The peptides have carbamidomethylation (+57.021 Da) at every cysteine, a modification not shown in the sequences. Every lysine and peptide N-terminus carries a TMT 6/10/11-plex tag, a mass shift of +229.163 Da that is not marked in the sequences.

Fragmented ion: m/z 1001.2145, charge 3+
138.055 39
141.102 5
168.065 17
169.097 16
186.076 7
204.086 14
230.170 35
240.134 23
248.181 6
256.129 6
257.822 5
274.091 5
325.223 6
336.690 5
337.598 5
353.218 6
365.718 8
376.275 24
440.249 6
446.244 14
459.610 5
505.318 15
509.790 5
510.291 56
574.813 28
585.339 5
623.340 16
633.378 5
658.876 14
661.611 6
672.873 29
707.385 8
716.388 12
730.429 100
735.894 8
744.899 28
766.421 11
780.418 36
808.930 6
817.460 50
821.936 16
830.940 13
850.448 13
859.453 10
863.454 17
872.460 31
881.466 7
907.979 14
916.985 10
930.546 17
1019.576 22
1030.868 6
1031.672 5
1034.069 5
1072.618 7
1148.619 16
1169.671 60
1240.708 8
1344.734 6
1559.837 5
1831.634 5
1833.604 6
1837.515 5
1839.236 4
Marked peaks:
376.275  y1 +K
505.318  y2 +E
633.378  y3 +Q
730.429  y4 +P
365.718  y4²⁺
817.460  y5 +S
930.546  y6 +L
1072.618  y8 +AA
1169.671  y9 +P
585.339  y9²⁺
1240.708  y10 +A
446.244  b2 +TD
1019.576  b5 +KTD
510.291  b5²⁺
1148.619  b6 +E
574.813  b6²⁺
623.340  b7²⁺ +P
1344.734  b8 +V
672.873  b8²⁺
716.388  b9²⁺ +S
744.899  b10²⁺ +G
1559.837  b11 +A
780.418  b11²⁺
830.940  b12²⁺ +T
881.466  b13²⁺ +T
916.985  b14²⁺ +A
707.385  b9-H2O²⁺
735.894  b10-H2O²⁺
821.936  b12-H2O²⁺
872.460  b13-H2O²⁺
907.979  b14-H2O²⁺
141.102  internal AP-CO
169.097  internal AP
240.134  internal APA
353.218  internal PAAL
440.249  internal PAALS
230.170  cleaved tag
Likeliest peptide: TDKTDEPVSGATTAPAALSPQEK - 0.99
Mods: only the fixed ones
Error: -0.2 ppm
Cleavages seen: 18 of 22
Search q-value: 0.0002
Protein: Tensin-1 (Tns1, E9Q0S6)
Position in protein: 586-608
Taxon: Mus musculus
Precursor neutral mass: 3000.622 Da
Stretches of unproven order: T1-D2, K3-D5

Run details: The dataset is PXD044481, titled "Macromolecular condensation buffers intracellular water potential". The analysed material came from Mus musculus. Sample conditions: material: primary lung fibroblasts; tmt channels: control, hypoosmotic, hyperosmotic, low temperature, high temperature (duplicates) mixed in one run. Cleaved with trypsin. MS/MS on Q Exactive, fragmentation by HCD.